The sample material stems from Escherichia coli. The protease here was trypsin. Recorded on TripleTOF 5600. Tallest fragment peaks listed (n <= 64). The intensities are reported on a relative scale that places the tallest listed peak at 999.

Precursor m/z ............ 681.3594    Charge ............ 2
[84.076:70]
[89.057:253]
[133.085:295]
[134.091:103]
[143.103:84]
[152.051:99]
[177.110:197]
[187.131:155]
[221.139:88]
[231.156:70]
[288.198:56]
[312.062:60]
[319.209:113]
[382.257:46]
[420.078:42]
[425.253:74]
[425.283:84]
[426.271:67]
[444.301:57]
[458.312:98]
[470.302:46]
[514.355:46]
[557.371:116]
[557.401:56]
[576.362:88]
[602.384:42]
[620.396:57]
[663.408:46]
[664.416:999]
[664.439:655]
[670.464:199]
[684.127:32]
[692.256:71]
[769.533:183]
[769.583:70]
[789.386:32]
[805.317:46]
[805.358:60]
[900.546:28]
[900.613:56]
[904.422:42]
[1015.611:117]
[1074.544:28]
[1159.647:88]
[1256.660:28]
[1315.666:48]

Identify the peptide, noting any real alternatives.
DSGSDMVLVGLLR
Probability correct: 0.99

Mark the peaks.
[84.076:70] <?>
[89.057:253] <?>
[133.085:295] <?>
[134.091:103] <?>
[143.103:84] <?>
[152.051:99] <?>
[177.110:197] <?>
[187.131:155] <?>
[221.139:88] <?>
[231.156:70] <?>
[288.198:56] <y2>
[312.062:60] <?>
[319.209:113] <?>
[382.257:46] <?>
[420.078:42] <?>
[425.253:74] <?>
[425.283:84] <?>
[426.271:67] <?>
[444.301:57] <?>
[458.312:98] <y4>
[470.302:46] <?>
[514.355:46] <?>
[557.371:116] <y5>
[557.401:56] <?>
[576.362:88] <?>
[602.384:42] <?>
[620.396:57] <?>
[663.408:46] <?>
[664.416:999] <?>
[664.439:655] <?>
[670.464:199] <y6>
[684.127:32] <?>
[692.256:71] <b7>
[769.533:183] <y7>
[769.583:70] <?>
[789.386:32] <?>
[805.317:46] <?>
[805.358:60] <?>
[900.546:28] <?>
[900.613:56] <?>
[904.422:42] <b9>
[1015.611:117] <y9>
[1074.544:28] <?>
[1159.647:88] <y11>
[1256.660:28] <?>
[1315.666:48] <?>

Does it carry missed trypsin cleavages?
The peptide contains none.

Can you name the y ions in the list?
y2, y4, y5, y6, y7, y9 and y11.

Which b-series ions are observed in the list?
b7 and b9.